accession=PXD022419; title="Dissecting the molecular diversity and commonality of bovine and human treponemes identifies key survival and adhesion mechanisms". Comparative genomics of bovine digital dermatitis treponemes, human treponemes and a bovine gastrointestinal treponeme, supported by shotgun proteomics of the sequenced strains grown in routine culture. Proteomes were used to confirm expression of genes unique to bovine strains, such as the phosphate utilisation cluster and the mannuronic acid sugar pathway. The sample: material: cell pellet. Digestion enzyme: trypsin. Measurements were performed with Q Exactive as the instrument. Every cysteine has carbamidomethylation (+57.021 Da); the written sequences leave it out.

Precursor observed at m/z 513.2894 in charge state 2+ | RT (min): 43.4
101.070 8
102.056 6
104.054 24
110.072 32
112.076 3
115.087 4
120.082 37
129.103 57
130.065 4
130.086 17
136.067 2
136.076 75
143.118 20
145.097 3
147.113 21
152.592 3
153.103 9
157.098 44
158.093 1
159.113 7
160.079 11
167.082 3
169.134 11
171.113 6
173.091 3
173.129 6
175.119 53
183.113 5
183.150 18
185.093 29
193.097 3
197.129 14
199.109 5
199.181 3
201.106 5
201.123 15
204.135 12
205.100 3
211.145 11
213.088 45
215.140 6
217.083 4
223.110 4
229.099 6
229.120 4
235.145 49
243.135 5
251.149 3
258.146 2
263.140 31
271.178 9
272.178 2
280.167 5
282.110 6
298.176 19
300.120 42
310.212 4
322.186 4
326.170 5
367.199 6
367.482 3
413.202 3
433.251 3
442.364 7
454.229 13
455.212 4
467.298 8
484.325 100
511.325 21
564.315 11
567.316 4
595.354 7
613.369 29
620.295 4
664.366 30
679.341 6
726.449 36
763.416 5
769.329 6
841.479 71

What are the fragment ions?
y1-H2O (129.103), y1-NH3 (130.086), imm(Y) (136.076), y1 (147.113), y2 (204.135), a2 (235.145), b2 (263.140), internal PLS-H2O (280.167), internal PLS (298.176), internal VPL (310.212), y3 (367.199), y4 (454.229), y5 (567.316), y6 (664.366)

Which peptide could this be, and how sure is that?
VYVPLSYGK
Match confidence: 0.99
Also possible: none found

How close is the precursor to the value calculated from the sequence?
The computed m/z is 513.2869; the error is therefore +4.8 ppm.

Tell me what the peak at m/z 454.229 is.
The signal at m/z 454.229 corresponds to y4, namely the last 4 residues (SYGK), charge 1+.